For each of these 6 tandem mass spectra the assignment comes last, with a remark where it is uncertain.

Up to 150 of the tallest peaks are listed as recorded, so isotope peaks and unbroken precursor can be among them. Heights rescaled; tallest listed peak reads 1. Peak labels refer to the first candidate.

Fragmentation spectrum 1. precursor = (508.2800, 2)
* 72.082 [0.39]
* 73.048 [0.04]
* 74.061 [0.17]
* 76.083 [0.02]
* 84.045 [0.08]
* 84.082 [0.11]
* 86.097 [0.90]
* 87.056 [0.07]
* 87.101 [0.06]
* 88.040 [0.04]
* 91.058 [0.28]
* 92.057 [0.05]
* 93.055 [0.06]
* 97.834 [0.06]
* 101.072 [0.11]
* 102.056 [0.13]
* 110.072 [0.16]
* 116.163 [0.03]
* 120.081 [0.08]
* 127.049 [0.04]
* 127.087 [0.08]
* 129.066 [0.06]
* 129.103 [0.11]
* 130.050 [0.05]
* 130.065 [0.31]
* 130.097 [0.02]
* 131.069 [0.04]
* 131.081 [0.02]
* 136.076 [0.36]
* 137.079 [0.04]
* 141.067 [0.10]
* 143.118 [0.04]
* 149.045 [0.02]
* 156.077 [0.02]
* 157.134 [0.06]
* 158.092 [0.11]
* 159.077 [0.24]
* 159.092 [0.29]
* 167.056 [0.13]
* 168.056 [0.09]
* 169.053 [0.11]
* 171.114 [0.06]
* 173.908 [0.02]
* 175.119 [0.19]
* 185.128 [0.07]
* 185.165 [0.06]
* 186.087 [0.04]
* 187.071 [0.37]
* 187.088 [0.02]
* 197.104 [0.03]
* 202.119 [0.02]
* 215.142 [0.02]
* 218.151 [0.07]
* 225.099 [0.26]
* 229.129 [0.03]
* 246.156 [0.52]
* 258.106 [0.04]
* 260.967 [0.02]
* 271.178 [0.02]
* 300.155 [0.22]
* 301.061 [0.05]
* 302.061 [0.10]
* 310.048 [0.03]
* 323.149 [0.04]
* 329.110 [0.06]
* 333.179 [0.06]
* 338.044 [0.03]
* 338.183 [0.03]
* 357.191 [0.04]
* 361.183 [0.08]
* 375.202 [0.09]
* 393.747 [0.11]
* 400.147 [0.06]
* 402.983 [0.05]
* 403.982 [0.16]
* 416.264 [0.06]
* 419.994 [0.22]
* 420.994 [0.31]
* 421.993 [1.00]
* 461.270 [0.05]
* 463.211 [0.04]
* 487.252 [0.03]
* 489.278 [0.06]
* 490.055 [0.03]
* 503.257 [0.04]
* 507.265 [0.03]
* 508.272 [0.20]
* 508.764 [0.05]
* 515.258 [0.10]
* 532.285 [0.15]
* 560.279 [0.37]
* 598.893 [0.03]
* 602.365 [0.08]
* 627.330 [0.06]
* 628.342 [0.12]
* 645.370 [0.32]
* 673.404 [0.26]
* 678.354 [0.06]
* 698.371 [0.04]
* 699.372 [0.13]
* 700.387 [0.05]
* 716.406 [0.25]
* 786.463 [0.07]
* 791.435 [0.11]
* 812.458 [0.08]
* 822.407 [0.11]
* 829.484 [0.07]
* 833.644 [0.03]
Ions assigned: 175.119 [y1+], 246.156 [y2+], 361.183 [y3+], 532.285 [y4+], 645.370 [y5+], 716.406 [y6+], 829.484 [y7+], 187.071 [b2+], 300.155 [b3+], 158.092 [y1-NH3+], 229.129 [y2-NH3+], 515.258 [y4-NH3+], 628.342 [y5-NH3+], 699.372 [y6-NH3+], 812.458 [y7-NH3+], 159.077 [a2+], 84.045 [imm E-H2O], 86.097 [imm L/I], 88.040 [imm D], 102.056 [imm E], 87.101 [imm L/I M+1]
Best match: GELALK[Carbamyl]DAR, probability 90%
PTMs: carbamylation on K6 | Precursor mass error: -0.4 ppm | Protein match: Keratin, type II cytoskeletal 5 (KRT5, P13647) | Precursor neutral mass: 1014.545 Da

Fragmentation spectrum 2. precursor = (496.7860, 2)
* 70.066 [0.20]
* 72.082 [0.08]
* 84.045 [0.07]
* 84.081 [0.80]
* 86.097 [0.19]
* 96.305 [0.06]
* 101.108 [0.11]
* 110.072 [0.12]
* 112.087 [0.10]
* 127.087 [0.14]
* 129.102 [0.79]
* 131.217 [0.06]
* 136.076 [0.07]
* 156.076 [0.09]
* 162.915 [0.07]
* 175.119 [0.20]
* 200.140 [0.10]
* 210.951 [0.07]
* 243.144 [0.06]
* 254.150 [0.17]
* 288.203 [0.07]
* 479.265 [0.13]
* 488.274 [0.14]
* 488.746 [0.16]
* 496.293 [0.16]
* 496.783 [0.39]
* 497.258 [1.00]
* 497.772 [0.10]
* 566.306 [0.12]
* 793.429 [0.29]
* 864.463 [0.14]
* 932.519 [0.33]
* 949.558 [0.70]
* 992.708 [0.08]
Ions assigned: 175.119 [y1+], 566.306 [y4+], 793.429 [y6+], 864.463 [y7+], 200.140 [b2+], 101.108 [a1+], 488.274 [parent-NH3++], 496.783 [parent++], 84.081 [imm K-NH3], 86.097 [imm L/I], 112.087 [imm R-NH3], 136.076 [imm Y]
Best match: KANIYK[Carbamyl]GR, probability 90%
PTMs: carbamylation on K6 | Precursor mass error: +1.1 ppm | Precursor neutral mass: 991.557 Da

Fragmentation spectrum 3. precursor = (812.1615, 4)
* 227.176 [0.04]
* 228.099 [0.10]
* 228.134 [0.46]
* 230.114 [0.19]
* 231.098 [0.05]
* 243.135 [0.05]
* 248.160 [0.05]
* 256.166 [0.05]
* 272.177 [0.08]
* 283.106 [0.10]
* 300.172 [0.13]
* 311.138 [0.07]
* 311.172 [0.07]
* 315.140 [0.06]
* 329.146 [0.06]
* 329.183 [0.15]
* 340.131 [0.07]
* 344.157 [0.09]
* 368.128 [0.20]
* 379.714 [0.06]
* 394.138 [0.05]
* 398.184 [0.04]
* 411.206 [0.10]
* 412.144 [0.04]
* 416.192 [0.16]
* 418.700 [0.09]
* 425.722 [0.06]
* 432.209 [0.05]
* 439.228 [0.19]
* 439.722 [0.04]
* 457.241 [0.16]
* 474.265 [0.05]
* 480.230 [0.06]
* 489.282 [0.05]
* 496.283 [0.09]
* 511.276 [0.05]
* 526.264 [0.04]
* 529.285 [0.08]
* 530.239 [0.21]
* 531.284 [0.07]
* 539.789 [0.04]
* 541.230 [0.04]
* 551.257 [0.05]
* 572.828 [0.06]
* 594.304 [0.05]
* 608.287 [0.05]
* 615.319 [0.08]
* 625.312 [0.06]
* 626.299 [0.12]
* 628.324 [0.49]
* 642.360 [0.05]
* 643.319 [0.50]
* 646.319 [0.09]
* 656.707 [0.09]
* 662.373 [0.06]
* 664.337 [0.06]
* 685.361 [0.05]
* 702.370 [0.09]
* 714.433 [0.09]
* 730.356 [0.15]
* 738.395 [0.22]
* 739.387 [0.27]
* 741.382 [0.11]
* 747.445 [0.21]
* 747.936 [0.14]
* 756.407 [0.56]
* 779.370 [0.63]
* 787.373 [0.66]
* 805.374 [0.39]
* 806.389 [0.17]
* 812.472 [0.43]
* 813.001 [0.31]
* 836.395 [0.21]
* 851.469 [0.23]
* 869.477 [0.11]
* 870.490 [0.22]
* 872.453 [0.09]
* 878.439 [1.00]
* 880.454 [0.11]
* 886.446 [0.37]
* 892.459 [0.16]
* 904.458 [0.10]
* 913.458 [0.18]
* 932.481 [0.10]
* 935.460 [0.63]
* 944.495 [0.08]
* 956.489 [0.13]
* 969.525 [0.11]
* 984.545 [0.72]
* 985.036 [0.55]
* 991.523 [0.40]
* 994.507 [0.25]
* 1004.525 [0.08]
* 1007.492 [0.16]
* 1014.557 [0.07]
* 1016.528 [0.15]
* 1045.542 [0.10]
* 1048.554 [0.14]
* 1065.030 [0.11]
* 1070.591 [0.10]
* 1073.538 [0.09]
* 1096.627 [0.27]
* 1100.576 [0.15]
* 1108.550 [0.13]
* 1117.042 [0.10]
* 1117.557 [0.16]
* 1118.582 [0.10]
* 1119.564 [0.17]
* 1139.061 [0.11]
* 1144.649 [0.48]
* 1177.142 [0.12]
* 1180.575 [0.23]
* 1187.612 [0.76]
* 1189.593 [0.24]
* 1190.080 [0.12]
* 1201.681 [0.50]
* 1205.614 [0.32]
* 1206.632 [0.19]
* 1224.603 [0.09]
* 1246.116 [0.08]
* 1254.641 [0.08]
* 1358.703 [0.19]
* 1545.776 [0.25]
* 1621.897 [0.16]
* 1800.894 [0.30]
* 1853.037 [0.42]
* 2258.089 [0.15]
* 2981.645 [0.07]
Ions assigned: 913.458 [y9+], 457.241 [y9++], 756.407 [b6+], 646.319 [b10++], 738.395 [b12++], 1045.542 [b19++], 739.387 [b6-NH3+], 529.285 [b8-H2O++], 1065.030 [b20-H2O++]
Best match: LAIETK[Succinyl]YRDTLAQLTGGGTGDASYSSASALK, probability 40%; none of these, probability 60%
Precursor neutral mass: 3244.617 Da

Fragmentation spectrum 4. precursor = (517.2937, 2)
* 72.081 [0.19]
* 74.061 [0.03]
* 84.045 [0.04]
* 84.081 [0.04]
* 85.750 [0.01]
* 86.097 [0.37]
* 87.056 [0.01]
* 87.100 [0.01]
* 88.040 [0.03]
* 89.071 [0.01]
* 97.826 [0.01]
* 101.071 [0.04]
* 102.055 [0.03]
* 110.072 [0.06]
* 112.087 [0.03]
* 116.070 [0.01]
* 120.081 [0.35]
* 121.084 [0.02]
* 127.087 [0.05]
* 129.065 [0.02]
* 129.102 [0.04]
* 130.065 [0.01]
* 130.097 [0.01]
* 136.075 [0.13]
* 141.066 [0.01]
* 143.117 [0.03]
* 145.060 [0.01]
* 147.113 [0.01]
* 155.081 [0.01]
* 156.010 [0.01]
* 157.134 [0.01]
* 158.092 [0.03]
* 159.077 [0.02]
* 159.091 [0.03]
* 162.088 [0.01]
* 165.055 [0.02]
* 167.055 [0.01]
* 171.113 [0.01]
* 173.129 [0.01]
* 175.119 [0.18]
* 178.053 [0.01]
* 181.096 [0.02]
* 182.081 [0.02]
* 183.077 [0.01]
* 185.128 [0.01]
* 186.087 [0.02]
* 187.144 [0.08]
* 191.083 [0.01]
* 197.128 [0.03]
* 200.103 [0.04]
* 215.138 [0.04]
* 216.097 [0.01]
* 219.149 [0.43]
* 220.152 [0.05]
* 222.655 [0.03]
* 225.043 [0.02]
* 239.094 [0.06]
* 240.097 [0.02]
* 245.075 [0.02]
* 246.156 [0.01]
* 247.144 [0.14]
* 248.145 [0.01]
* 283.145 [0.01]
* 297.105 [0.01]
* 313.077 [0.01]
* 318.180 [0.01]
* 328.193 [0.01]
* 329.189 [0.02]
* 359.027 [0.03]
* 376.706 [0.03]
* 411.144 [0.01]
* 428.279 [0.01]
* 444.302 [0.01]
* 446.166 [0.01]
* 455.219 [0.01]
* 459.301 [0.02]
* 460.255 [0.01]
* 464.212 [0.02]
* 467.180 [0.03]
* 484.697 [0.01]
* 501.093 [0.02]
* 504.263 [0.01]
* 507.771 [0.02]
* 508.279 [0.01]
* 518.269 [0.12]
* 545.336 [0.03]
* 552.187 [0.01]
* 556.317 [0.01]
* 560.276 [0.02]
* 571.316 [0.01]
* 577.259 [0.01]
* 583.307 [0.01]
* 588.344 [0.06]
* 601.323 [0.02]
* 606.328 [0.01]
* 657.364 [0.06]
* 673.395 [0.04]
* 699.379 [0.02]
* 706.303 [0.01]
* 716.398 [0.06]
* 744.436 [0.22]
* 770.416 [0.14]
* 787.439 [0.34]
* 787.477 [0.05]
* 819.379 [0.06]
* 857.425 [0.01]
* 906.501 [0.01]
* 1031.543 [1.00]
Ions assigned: 175.119 [y1+], 459.301 [y3+], 588.344 [y4+], 716.398 [y5+], 787.439 [y6+], 247.144 [b2+], 318.180 [b3+], 158.092 [y1-NH3+], 329.189 [y2-NH3+], 571.316 [y4-NH3+], 699.379 [y5-NH3+], 770.416 [y6-NH3+], 219.149 [a2+], 143.117 [internal VA-CO], 171.113 [internal VA], 200.103 [internal AQ], 72.081 [imm V], 84.045 [imm E-H2O], 86.097 [imm L/I], 101.071 [imm Q], 102.055 [imm E], 112.087 [imm R-NH3], 120.081 [imm F], 87.100 [imm L/I M+1], 121.084 [imm F M+1], 220.152 [a2+ M+1], 248.145 [b2+ M+1]
Best match: FVAQELK[Carbamyl]R, probability 90%
PTMs: carbamylation on K7 | Precursor mass error: +1.2 ppm | Precursor neutral mass: 1032.573 Da

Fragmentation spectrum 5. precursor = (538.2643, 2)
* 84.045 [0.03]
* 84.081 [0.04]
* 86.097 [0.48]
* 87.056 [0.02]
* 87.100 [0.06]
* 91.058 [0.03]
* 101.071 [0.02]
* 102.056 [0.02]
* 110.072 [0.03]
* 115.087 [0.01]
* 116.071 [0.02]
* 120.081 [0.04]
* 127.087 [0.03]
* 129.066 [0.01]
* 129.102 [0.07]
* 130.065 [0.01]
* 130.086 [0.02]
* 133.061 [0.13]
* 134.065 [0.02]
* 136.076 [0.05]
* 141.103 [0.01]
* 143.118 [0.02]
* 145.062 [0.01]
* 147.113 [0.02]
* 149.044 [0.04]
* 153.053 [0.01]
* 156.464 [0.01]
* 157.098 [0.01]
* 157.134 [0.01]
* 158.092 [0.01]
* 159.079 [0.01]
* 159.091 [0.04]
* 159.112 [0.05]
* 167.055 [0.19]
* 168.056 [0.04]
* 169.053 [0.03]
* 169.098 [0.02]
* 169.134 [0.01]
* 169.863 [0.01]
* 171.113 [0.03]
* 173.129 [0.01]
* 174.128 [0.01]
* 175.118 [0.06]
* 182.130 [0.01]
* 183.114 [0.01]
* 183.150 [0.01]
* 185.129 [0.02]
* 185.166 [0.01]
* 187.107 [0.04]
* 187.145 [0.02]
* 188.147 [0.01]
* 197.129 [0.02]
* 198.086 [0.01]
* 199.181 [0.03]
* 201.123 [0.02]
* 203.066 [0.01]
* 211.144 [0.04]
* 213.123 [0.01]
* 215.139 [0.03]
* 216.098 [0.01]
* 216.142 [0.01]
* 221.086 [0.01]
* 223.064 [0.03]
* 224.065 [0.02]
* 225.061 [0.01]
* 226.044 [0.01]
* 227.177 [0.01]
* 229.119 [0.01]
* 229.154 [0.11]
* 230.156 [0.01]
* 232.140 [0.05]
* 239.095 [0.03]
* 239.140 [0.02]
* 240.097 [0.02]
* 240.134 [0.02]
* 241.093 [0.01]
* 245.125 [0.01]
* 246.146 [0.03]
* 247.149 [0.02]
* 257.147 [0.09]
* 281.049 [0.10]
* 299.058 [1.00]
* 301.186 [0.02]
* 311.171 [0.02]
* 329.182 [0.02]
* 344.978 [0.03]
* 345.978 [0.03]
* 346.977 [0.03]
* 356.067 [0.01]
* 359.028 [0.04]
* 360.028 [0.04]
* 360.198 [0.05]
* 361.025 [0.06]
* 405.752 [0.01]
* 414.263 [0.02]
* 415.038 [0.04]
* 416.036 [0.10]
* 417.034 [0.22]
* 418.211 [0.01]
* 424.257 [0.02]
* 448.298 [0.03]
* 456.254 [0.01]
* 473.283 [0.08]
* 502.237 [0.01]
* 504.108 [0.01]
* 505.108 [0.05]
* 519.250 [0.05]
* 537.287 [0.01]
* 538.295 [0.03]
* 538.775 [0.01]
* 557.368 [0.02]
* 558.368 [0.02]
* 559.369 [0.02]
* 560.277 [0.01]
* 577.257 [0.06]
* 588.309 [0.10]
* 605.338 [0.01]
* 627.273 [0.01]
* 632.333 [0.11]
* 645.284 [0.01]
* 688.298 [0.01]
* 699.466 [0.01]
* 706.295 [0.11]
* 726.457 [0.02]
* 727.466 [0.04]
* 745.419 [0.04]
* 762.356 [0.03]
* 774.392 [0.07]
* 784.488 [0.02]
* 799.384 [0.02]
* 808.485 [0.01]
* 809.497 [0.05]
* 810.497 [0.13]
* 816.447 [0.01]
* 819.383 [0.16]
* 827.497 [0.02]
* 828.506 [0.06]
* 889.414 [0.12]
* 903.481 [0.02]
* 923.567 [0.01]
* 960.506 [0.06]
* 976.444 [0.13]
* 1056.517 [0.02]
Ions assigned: 175.118 [y1+], 360.198 [y3+], 473.283 [y4+], 588.309 [y5+], 774.392 [y6+], 889.414 [y7+], 976.444 [y8+], 187.107 [b2+], 158.092 [y1-NH3+], 456.254 [y4-NH3+], 169.098 [b2-H2O+], 159.112 [a2+], 84.045 [imm Q-NH3], 86.097 [imm L/I], 101.071 [imm Q], 159.091 [imm W], 87.100 [imm L/I M+1]
Best match: VSDWDIGQR, probability 95%
PTMs: none | Precursor mass error: +4.3 ppm | Precursor neutral mass: 1074.514 Da

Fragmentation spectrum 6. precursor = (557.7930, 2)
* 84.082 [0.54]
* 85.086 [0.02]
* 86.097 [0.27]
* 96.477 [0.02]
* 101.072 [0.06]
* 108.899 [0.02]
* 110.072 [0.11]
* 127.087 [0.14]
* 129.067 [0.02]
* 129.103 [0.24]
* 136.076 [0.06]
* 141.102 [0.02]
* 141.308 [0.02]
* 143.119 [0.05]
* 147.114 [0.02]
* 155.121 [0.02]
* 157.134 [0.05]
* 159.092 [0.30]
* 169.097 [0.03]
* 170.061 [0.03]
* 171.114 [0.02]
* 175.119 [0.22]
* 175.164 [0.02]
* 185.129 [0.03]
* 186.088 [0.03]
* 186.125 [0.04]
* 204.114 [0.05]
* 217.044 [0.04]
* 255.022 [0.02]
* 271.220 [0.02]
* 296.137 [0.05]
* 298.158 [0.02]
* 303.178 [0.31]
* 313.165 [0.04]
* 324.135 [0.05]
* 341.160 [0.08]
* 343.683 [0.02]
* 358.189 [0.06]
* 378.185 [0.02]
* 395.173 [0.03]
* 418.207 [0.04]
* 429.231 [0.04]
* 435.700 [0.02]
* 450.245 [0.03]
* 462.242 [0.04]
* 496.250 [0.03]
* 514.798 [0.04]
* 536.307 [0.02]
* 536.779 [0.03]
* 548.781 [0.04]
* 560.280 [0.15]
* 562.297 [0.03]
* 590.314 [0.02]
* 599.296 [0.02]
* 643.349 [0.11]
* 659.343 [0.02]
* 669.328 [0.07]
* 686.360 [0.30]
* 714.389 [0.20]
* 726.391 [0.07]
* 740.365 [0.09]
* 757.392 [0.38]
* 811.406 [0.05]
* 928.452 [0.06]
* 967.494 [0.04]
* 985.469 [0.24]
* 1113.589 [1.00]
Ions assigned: 175.119 [y1+], 303.178 [y2+], 450.245 [y3+], 726.391 [y5+], 928.452 [y7+], 985.469 [y8+], 186.125 [b2+], 811.406 [b7+], 169.097 [b2-NH3+], 548.781 [parent-NH3++], 84.082 [imm K-NH3], 86.097 [imm L/I], 101.072 [imm Q], 136.076 [imm Y], 85.086 [imm K-NH3 M+1]
Best match: KGSDLYFQR via the M+1 peak, probability 90%
PTMs: none | Precursor neutral mass: 1113.571 Da (M+1 peak)

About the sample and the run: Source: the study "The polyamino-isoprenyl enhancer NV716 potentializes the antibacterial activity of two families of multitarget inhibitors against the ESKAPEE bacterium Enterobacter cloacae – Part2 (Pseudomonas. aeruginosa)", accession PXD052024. Sample species: Pseudomonas aeruginosa BWHPSA046. The enzyme used for digestion was trypsin. Acquisition was done on Q Exactive Plus. Charge deconvolution was applied to those fragments whose charge was readable.